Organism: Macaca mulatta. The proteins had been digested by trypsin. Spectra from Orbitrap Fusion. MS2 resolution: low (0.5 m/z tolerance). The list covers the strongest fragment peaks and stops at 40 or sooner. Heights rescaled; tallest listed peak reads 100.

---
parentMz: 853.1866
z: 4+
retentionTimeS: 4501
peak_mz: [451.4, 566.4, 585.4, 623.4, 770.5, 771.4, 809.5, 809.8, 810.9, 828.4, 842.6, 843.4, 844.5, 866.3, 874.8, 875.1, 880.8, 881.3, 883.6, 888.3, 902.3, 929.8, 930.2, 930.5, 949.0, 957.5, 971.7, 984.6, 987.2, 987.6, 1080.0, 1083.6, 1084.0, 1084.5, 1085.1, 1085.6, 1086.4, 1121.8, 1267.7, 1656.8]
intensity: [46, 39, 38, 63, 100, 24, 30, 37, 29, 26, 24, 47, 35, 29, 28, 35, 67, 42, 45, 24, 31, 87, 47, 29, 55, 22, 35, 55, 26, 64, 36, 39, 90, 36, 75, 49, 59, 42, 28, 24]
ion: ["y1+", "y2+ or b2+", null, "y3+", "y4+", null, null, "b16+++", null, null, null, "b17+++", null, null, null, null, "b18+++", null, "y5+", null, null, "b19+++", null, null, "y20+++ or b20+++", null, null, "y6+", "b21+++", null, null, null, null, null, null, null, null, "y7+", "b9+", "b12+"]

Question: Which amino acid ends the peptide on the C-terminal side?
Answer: K = lysine.

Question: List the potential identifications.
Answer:
#1 (tmtpro)-TC(cam)VADESAENC(cam)DK(tmtpro)SLHTLFGDK(tmtpro) (0.99)

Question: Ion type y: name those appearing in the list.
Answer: y1, y3, y4, y5, y6 and y7.

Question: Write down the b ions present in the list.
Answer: b9, b12, b16, b17, b18, b19 and b21.